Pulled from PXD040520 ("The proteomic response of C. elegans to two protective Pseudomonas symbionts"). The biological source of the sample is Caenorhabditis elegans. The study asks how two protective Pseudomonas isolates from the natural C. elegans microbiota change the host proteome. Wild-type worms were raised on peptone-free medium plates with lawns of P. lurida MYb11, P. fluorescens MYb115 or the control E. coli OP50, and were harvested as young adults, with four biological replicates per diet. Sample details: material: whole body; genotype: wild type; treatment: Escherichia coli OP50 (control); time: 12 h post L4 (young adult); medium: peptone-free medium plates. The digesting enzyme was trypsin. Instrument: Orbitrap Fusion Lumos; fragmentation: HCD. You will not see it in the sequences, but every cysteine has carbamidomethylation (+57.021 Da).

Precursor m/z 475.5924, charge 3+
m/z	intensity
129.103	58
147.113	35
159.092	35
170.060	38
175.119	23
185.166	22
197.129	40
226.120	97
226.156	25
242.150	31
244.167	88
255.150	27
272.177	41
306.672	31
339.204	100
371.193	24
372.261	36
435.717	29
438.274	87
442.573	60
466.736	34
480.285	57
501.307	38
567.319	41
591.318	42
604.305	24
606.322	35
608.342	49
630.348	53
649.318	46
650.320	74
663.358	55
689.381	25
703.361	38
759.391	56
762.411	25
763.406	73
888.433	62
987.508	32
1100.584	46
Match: VPQLVEEEEKPK
Est. probability: 99%
Chemical formula: C63H105N15O22
Share of listed intensity explained: 63%
Bond coverage: 11 of 11
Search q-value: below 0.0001
Species: Caenorhabditis elegans
Measured neutral mass: 1423.755 Da
Order taken from the database: none
Annotated peaks:
- 147.113: y1+
- 244.167: y2+
- 372.261: y3+
- 501.307: y4+
- 630.348: y5+
- 759.391: y6+
- 888.433: y7+
- 987.508: y8+
- 1100.584: y9+
- 663.358: y11++
- 442.573: y11+++
- 197.129: b2+
- 438.274: b4+
- 129.103: y1-H2O+
- 226.156: y2-H2O+
- 242.150: y4-H2O++
- 306.672: y5-H2O++
- 371.193: y6-H2O++
- 435.717: y7-H2O++
- 606.322: y10-NH3++
- 226.120: int PQ
- 339.204: int PQL
- 567.319: int PQLVE